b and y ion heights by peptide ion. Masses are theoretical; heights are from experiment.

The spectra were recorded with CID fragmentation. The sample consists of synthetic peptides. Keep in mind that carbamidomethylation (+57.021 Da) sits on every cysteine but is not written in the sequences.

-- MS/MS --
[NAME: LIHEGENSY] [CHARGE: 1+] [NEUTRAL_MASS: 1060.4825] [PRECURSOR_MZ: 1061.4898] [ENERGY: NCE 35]
#Mass Abundance assignment
364.234 11 b3
383.156 1 y3
493.277 20 b4
512.199 1 y4
550.298 8 b5
569.220 1 y5
679.341 29 b6
698.263 7 y6
793.384 37 b7
835.322 100 y7
880.416 59 b8
948.406 4 y8

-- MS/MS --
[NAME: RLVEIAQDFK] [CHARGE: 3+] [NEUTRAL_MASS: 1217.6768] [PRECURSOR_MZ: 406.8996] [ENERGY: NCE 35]
#Mass Abundance assignment
147.113 7 y1
185.134 16 b3^2+
205.108 1 y3^2+
249.655 10 b4^2+
269.137 12 y4^2+
270.192 6 b2
294.181 20 y2
304.656 55 y5^2+
306.197 21 b5^2+
341.716 100 b6^2+
361.198 47 y6^2+
369.261 20 b3
409.208 1 y3
425.719 3 y7^2+
463.259 12 b8^2+
475.253 2 y8^2+
498.303 95 b4
531.795 2 y9^2+
537.267 92 y4
608.304 73 y5
611.388 62 b5
682.425 7 b6
721.388 12 y6
810.483 1 b7
850.430 1 y7
925.510 1 b8

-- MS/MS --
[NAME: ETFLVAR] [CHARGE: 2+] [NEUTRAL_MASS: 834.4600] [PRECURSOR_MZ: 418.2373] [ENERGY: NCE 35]
#Mass Abundance assignment
175.119 4 y1
231.098 2 b2
246.156 100 y2
303.192 6 y5^2+
345.224 38 y3
353.716 3 y6^2+
378.166 1 b3
458.309 7 y4
491.250 1 b4
590.318 1 b5
605.377 9 y5
661.356 1 b6
706.425 1 y6

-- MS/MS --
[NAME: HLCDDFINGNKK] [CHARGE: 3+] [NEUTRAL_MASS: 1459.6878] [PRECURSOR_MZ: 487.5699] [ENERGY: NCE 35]
#Mass Abundance assignment
138.108 1 y2^2+
147.113 2 y1
195.129 1 y3^2+
206.094 1 b3^2+
223.640 7 y4^2+
251.150 12 b2
263.608 1 b4^2+
275.208 2 y2
280.661 8 y5^2+
321.121 4 b5^2+
337.203 13 y6^2+
389.251 3 y3
394.655 5 b6^2+
410.737 55 y7^2+
411.181 55 b3
446.272 29 y4
451.197 6 b7^2+
468.251 31 y8^2+
508.219 2 b8^2+
526.208 17 b4
560.315 100 y5
593.751 4 b10^2+
605.780 39 y10^2+
641.235 61 b5
657.798 11 b11^2+
662.322 32 y11^2+
673.399 25 y6
788.303 74 b6
820.468 4 y7
901.387 9 b7
935.495 1 y8
1015.430 1 b8
1050.521 1 y9
1186.495 1 b10

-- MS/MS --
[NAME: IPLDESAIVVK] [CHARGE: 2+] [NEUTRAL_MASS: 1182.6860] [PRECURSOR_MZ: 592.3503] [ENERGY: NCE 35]
#Mass Abundance assignment
211.144 4 b2
246.181 2 y2
265.189 1 y5^2+
308.705 1 y6^2+
324.228 1 b3
345.250 2 y3
373.226 1 y7^2+
430.740 1 y8^2+
439.255 2 b4
458.334 1 y4
487.282 1 y9^2+
529.371 1 y5
535.808 100 y10^2+
568.298 1 b5
616.403 4 y6
655.330 1 b6
726.367 2 b7
745.445 6 y7
839.451 2 b8
860.472 17 y8
938.519 3 b9
973.556 15 y9
1037.588 1 b10
1070.609 5 y10

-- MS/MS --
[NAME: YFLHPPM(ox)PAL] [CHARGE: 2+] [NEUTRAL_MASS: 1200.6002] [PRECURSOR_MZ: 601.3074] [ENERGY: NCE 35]
#Mass Abundance assignment
203.139 1 y2
300.192 33 y3
311.139 9 b2
378.197 1 b6^2+
424.223 3 b3
446.241 1 y8^2+
447.227 1 y4
451.715 3 b7^2+
500.241 5 b8^2+
519.776 1 y9^2+
535.760 100 b9^2+
544.280 2 y5
561.282 21 b4
641.333 23 y6
658.335 1 b5
755.388 1 b6
778.392 9 y7
891.476 16 y8
902.423 60 b7
999.476 1 b8
1038.544 1 y9
1070.513 3 b9

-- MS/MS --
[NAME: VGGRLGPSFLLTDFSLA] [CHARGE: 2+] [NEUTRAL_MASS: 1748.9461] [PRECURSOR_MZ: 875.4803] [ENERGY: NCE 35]
#Mass Abundance assignment
290.171 3 y3
362.709 1 b8^2+
370.220 9 b4
436.243 1 b9^2+
437.239 10 y4
483.304 13 b5
492.785 3 b10^2+
540.325 20 b6
549.327 5 b11^2+
552.266 9 y5
637.378 2 b7
653.314 22 y6
657.364 35 b13^2+
724.410 16 b8
730.898 47 b14^2+
766.398 29 y7
768.925 1 y14^2+
774.414 70 b15^2+
797.435 5 y15^2+
825.946 3 y16^2+
871.478 1 b9
879.482 1 y8
984.562 63 b10
1026.551 6 y9
1097.647 100 b11
1113.583 1 y10
1198.694 53 b12
1210.635 13 y11
1267.657 11 y12
1313.721 38 b13
1380.741 5 y13
1460.790 21 b14
1547.822 7 b15
1650.885 1 y16
1660.906 1 b16

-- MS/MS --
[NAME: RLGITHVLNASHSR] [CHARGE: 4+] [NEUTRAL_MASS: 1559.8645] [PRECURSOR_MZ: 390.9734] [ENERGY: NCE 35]
#Mass Abundance assignment
162.752 1 y4^3+
164.111 1 b3^2+
175.119 18 y1
186.431 8 y5^3+
200.109 27 y3^2+
220.653 1 b4^2+
224.446 1 y6^3+
243.625 22 y4^2+
259.829 2 b7^3+
262.140 48 y7^3+
262.151 48 y2
270.192 4 b2
271.176 6 b5^2+
279.143 6 y5^2+
295.163 3 y8^3+
297.524 4 b8^3+
327.214 26 b3
336.165 25 y6^2+
339.706 100 b6^2+
340.849 66 y9^3+
359.217 2 b10^3+
374.532 21 y10^3+
389.240 1 b7^2+
392.707 1 y7^2+
399.210 61 y3
412.227 6 y11^3+
431.234 5 y12^3+
433.914 22 b12^3+
440.298 48 b4
442.241 82 y8^2+
445.782 22 b8^2+
462.925 5 b13^3+
486.242 29 y4
502.804 80 b9^2+
510.770 33 y9^2+
538.322 83 b10^2+
541.346 55 b5
557.279 26 y5
561.294 5 y10^2+
581.838 12 b11^2+
646.347 4 y12^2+
650.368 1 b12^2+
671.322 22 y6
678.405 18 b6
777.473 2 b7
784.406 6 y7
883.474 2 y8
890.557 1 b8

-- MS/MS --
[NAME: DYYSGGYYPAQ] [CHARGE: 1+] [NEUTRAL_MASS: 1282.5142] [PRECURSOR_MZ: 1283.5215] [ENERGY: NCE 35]
#Mass Abundance assignment
442.161 1 b3
478.230 12 y4
529.193 1 b4
586.214 1 b5
641.293 1 y5
643.236 5 b6
698.314 1 y6
755.336 3 y7
806.299 14 b7
842.368 5 y8
969.362 100 b8
1005.431 5 y9
1066.415 3 b9
1137.452 21 b10
1168.495 1 y10

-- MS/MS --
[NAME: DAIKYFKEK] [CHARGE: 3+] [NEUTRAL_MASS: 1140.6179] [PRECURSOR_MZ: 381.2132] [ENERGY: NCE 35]
#Mass Abundance assignment
147.113 3 y1
187.071 18 b2
202.629 1 y3^2+
276.155 4 y2
276.163 4 y4^2+
296.160 1 b5^2+
300.155 2 b3
357.695 9 y5^2+
369.695 6 b6^2+
404.250 7 y3
421.742 25 y6^2+
428.250 1 b4
433.742 1 b7^2+
478.284 100 y7^2+
498.263 10 b8^2+
513.803 19 y8^2+
551.319 3 y4
591.314 1 b5
714.382 11 y5
738.382 1 b6
842.477 1 y6

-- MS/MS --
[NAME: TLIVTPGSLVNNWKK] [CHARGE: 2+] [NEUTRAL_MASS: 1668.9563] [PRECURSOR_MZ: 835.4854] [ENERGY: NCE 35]
#Mass Abundance assignment
275.208 1 y2
328.223 11 b3
427.292 5 b4
461.287 1 y3
494.782 1 y8^2+
523.293 1 y9^2+
528.339 8 b5
571.819 17 y10^2+
575.330 2 y4
622.343 13 y11^2+
625.392 1 b6
671.878 25 y12^2+
682.413 1 b7
689.373 8 y5
728.420 26 y13^2+
762.433 2 b14^2+
769.445 2 b8
784.962 3 y14^2+
788.441 5 y6
882.529 1 b9
901.525 4 y7
981.598 3 b10
988.557 3 y8
1045.579 5 y9
1095.641 1 b11
1142.632 100 y10
1209.684 2 b12
1243.679 36 y11
1342.748 12 y12
1395.763 1 b13
1455.832 2 y13
1523.858 2 b14

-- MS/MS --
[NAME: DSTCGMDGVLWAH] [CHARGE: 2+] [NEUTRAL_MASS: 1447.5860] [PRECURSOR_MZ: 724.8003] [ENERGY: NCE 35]
#Mass Abundance assignment
203.066 1 b2
227.114 13 y2
304.114 4 b3
399.201 11 y7^2+
413.193 47 y3
464.145 13 b4
493.232 14 y9^2+
521.166 9 b5
526.277 61 y4
573.247 24 y10^2+
623.771 52 y11^2+
625.346 36 y5
652.207 37 b6
667.287 85 y12^2+
682.367 100 y6
767.233 28 b7
797.394 50 y7
824.255 20 b8
923.323 45 b9
928.435 19 y8
985.456 45 y9
1036.407 42 b10
1145.487 14 y10
1222.487 18 b11
1246.534 3 y11
1293.524 56 b12
1333.566 1 y12

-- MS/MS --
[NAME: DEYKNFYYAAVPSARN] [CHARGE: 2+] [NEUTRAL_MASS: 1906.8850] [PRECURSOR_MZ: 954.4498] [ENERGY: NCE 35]
#Mass Abundance assignment
289.162 1 y2
360.199 1 y3
408.140 3 b3
447.231 2 y4
536.235 3 b4
544.284 100 y5
556.280 1 y10^2+
562.240 1 b8^2+
633.277 4 b10^2+
643.352 22 y6
650.278 6 b5
714.389 20 y7
731.338 1 b12^2+
750.883 6 y13^2+
785.426 25 y8
797.346 8 b6
810.372 1 b14^2+
832.415 33 y14^2+
888.423 14 b15^2+
896.936 23 y15^2+
948.490 6 y9
960.410 1 b7
1111.553 26 y10
1123.473 7 b8
1194.510 5 b9
1258.621 18 y11
1265.547 12 b10
1364.616 52 b11
1372.664 25 y12
1461.668 1 b12
1500.759 1 y13
1548.701 1 b13
1619.738 1 b14
1663.823 1 y14
1792.865 1 y15